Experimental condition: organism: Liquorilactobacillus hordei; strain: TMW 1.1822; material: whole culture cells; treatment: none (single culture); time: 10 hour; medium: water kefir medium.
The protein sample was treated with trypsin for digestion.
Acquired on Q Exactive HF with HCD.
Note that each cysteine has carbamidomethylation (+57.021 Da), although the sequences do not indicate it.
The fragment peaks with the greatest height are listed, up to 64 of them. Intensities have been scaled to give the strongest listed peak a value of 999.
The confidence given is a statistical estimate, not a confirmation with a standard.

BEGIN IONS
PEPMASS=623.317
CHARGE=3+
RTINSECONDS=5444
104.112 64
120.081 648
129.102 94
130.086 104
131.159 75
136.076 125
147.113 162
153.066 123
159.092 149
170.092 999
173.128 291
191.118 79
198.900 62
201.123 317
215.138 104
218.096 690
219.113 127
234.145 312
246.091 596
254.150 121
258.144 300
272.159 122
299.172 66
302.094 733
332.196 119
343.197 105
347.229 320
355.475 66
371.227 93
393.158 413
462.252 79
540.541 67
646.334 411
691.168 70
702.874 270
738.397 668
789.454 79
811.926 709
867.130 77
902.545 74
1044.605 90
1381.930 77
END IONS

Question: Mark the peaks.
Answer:
- y1 +K, 147.113
- y2 +S, 234.145
- y3 +L, 347.229
- y4 +D, 462.252
- y11(2+), 646.334
- y12(2+) +L, 702.874
- y13(2+) +A, 738.397
- y14(2+) +F, 811.926
- b2 +NM, 246.091
- b3 +F, 393.158
- y1-H2O, 129.102
- y1-NH3, 130.086
- a2, 218.096
- int. LS-CO, 173.128
- int. FA-CO, 191.118
- int. LS, 201.123
- int. FA, 219.113
- int. FAL, 332.196
- imm. F, 120.081
- imm. Y, 136.076

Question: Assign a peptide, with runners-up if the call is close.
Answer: NMFALLNRPGYEDLSK
Probability: 99%

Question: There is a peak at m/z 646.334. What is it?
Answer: m/z 646.334 is due to y11(2+), that is, the last 11 residues (LNRPGYEDLSK), charge 2+.